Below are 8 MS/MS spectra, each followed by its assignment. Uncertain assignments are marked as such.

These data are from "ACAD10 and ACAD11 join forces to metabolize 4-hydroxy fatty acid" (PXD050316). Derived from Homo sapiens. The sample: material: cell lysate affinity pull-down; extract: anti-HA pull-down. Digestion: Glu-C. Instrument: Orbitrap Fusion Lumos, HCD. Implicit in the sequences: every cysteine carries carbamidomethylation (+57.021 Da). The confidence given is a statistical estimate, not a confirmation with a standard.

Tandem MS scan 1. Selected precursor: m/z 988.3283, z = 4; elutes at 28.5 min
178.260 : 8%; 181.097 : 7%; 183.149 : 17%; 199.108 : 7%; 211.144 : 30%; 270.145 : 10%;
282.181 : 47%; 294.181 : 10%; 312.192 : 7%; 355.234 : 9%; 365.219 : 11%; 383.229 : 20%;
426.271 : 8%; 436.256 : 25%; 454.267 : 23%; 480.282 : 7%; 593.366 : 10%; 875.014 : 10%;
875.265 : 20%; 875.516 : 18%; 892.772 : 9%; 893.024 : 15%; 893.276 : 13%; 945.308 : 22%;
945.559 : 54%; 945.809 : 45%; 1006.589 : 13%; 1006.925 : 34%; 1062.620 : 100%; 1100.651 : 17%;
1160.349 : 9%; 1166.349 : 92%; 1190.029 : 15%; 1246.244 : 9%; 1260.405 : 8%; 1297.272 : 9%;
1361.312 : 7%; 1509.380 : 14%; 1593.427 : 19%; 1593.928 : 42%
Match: TAPLAPTIPAPAEKTPVKKKAKKAGATAGKRKASGPPVSE
Estimated confidence: 60%
Assignments: 181.097: internal PT-H2O, 183.149: internal PL-CO, 199.108: internal PT, 211.144: internal PL, 270.145: b3, 282.181: internal APL, 294.181: internal PPV, 312.192: internal PTI, 355.234: a4, 365.219: b4-H2O, 383.229: b4, 426.271: a5, 436.256: b5-H2O, 454.267: b5, 480.282: internal PLAPT, 593.366: internal PLAPTI, 945.308: y38(4+), 945.559: y38(4+) isotope, 945.809: y38(4+) 2nd isotope, 1006.589: y30(3+), 1006.925: y30(3+) isotope, 1062.620: y32(3+), 1166.349: y35(3+), 1190.029: y36(3+), 1246.244: y25(2+), 1361.312: b28-NH3(2+), 1509.380: y30(2+), 1593.427: y32(2+), 1593.928: y32(2+) isotope

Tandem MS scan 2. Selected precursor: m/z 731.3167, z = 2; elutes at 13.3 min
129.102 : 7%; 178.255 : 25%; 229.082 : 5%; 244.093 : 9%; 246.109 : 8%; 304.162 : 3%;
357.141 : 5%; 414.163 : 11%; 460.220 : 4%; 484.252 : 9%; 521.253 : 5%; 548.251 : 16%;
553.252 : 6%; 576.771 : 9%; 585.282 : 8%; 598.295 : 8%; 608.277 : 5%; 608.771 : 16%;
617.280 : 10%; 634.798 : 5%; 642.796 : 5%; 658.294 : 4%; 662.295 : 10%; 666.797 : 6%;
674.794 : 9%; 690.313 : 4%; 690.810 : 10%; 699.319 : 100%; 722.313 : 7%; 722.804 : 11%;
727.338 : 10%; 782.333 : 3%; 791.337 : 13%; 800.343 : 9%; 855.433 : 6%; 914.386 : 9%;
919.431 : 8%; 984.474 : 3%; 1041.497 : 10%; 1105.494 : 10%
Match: (ac)-ADQGEKENPM(ox)RE
Estimated confidence: 99%
Modifications: acetylation on the N-terminus and oxidation on M10
Chemical formula: C57H92N18O25S
Intensity explained: 82%
Backbone bonds with an ion: 9 of 11
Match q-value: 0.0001
Protein match: Isoform 2 of Large ribosomal subunit protein uL5 (RPL11, P62913-2)
Location: 2-13
Assignments: 229.082: b2, 244.093: internal DQ, 304.162: y2, 357.141: b3, 414.163: b4, 460.220: y7(2+), 484.252: y4-CH4SO, 521.253: y9-CH4SO(2+), 548.251: y4, 553.252: y9(2+), 585.282: y10-CH4SO(2+), 598.295: y5-CH4SO, 608.277: y10-H2O(2+), 608.771: y10-NH3(2+), 617.280: y10(2+), 642.796: y11-CH4SO(2+), 662.295: y5, 674.794: y11(2+), 699.319: precursor-CH4SO(2+), 722.313: precursor-H2O(2+), 722.804: precursor-NH3(2+), 727.338: y6-CH4SO, 782.333: b7-H2O, 791.337: y6, 800.343: b7, 855.433: y7-CH4SO, 914.386: b8, 919.431: y7, 984.474: y8-CH4SO, 1041.497: y9-CH4SO, 1105.494: y9

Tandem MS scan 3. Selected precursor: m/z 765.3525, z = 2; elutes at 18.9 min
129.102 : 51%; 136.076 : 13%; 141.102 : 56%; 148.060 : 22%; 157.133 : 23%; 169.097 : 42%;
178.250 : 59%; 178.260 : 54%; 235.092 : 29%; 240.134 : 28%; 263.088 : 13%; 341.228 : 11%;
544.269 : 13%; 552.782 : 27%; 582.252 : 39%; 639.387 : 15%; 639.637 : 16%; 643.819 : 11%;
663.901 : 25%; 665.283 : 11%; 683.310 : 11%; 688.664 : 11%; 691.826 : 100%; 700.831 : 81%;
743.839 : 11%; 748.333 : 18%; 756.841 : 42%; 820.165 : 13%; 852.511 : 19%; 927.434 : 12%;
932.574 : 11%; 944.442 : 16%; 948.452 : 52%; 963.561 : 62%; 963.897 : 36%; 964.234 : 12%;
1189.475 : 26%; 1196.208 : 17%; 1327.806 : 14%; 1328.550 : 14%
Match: AIRTNYNDRYDE
Estimated confidence: 90%
Modifications: none
Chemical formula: C64H96N20O24
Intensity explained: 36%
Backbone bonds with an ion: 5 of 11
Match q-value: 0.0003
Protein match: Large ribosomal subunit protein eL8 (RPL7A, P62424)
Location: 221-232
Assignments: 136.076: immonium Y, 148.060: y1, 157.133: a2, 263.088: y2, 341.228: b3, 544.269: b9-NH3(2+), 552.782: b9(2+), 582.252: y4, 683.310: b11-NH3(2+), 691.826: b11(2+), 756.841: precursor-NH3(2+), 948.452: b8, 1189.475: y9, 1328.550: y10-NH3

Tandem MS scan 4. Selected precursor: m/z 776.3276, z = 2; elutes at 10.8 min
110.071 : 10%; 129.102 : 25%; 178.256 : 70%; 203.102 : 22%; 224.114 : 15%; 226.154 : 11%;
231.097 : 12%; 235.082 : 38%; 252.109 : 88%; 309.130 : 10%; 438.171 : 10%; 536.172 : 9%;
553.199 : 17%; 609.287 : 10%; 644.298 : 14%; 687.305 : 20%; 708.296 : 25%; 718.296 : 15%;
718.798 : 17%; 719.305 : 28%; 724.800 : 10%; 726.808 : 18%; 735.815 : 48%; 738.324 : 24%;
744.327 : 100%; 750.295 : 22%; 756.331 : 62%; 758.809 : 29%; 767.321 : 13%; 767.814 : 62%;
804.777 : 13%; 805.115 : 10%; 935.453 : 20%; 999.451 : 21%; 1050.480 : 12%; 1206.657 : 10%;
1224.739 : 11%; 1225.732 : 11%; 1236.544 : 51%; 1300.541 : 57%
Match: NHGEDYKAM(ox)ARDE
Estimated confidence: 99%
Modifications: oxidation on M9
Chemical formula: C62H94N20O25S
Intensity explained: 58%
Backbone bonds with an ion: 6 of 12
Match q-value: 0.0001
Protein match: Nucleolar protein 16 (NOP16, Q9Y3C1)
Location: 125-137
Assignments: 110.071: immonium H, 224.114: a2, 235.082: b2-NH3, 252.109: b2, 309.130: b3, 438.171: b4, 536.172: b5-NH3, 553.199: b5, 644.298: y6-CH4SO, 687.305: y12-CH4SO(2+), 708.296: y6, 719.305: y12(2+), 744.327: precursor-CH4SO(2+), 767.321: precursor-H2O(2+), 767.814: precursor-NH3(2+), 935.453: y8-CH4SO, 999.451: y8, 1050.480: y9-CH4SO, 1236.544: y11-CH4SO, 1300.541: y11

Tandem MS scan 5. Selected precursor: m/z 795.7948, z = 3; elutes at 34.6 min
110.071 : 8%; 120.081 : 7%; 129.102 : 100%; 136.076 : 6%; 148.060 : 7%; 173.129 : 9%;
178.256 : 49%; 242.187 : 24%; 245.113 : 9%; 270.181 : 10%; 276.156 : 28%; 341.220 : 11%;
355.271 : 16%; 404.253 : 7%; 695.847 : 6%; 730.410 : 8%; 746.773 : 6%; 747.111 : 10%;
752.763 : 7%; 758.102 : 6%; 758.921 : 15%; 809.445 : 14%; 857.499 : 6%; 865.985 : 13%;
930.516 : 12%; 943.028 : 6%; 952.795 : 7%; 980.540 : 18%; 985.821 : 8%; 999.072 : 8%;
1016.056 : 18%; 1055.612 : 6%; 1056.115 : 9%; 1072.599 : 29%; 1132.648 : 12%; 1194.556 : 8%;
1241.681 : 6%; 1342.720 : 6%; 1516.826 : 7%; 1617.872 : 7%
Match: LKLATQLTGPVMPVRNVYKKE
Estimated confidence: 99%
Modifications: none
Chemical formula: C108H185N29O29S
Intensity explained: 45%
Backbone bonds with an ion: 12 of 20
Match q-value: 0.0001
Protein match: Large ribosomal subunit protein eL13 (RPL13, P26373)
Location: 144-164
Assignments: 136.076: immonium Y, 148.060: y1, 242.187: b2, 276.156: y2, 355.271: b3, 404.253: y3, 730.410: y12(2+), 758.102: y20(3+), 758.921: y13(2+), 809.445: y14(2+), 865.985: y15(2+), 980.540: y17(2+), 1016.056: y18(2+), 1055.612: b19(2+), 1056.115: b19(2+) isotope, 1072.599: y19(2+), 1132.648: y9, 1516.826: y13, 1617.872: y14

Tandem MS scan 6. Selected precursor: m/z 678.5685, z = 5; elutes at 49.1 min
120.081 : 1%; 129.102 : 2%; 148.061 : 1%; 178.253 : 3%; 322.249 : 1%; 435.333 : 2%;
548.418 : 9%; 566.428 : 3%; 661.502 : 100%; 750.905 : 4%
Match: MLKLLDFGSLSNLQVTQPTVGMNFKTPRGPV
Estimated confidence: 60%
Assignments: 120.081: immonium F, 750.905: y14(2+)

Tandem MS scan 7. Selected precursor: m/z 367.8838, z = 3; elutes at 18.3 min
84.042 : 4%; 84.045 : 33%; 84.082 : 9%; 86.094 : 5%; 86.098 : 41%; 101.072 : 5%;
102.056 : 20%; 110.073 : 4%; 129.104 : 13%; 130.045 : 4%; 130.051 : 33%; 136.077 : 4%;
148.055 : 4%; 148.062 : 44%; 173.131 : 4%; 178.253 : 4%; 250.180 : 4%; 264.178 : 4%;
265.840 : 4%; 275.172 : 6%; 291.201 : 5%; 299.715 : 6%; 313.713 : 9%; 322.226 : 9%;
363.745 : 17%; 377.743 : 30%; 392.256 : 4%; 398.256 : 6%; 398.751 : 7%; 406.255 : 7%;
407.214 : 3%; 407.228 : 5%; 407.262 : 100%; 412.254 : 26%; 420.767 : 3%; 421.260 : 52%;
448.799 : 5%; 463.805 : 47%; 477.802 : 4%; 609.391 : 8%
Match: LRRTVQSLE
Estimated confidence: 99%
Modifications: none
Chemical formula: C46H84N16O15
Intensity explained: 52%
Backbone bonds with an ion: 5 of 8
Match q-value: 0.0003
Protein match: Keratin, type I cytoskeletal 18 (KRT18, P05783)
Location: 299-307
Assignments: 84.045: immonium E-H2O, 86.098: immonium L/I, 101.072: immonium Q, 102.056: immonium E, 130.051: y1-H2O, 148.062: y1, 264.178: b4(2+), 313.713: b5(2+), 377.743: b6(2+), 412.254: b7-H2O(2+), 421.260: b7(2+), 477.802: b8(2+), 609.391: b5-NH3

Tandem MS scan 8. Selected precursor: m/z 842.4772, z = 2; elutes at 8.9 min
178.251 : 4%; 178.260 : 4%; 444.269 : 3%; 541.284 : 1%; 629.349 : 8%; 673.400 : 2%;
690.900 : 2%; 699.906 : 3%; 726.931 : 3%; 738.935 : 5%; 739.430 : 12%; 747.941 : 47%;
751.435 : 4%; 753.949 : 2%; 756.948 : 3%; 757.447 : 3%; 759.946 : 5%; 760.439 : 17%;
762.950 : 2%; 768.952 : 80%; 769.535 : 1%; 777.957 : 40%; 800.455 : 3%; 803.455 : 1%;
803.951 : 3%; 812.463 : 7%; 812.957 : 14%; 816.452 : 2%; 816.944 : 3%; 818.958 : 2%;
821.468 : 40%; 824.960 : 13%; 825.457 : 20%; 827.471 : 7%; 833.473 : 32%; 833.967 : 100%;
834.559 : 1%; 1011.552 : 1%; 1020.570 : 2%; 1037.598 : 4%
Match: AQRANASRRKLQRE
Estimated confidence: 90%
Modifications: none
Chemical formula: C67H122N30O21
Intensity explained: 49%
Backbone bonds with an ion: 4 of 13
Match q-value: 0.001
Protein match: Myosin-9 (MYH9, P35579)
Location: 1886-1899
Assignments: 541.284: b5, 673.400: y5, 690.900: b12(2+), 759.946: b13-H2O(2+), 760.439: b13-NH3(2+), 768.952: b13(2+), 812.463: y6-NH3, 833.473: precursor-H2O(2+), 833.967: precursor-NH3(2+), 1011.552: b9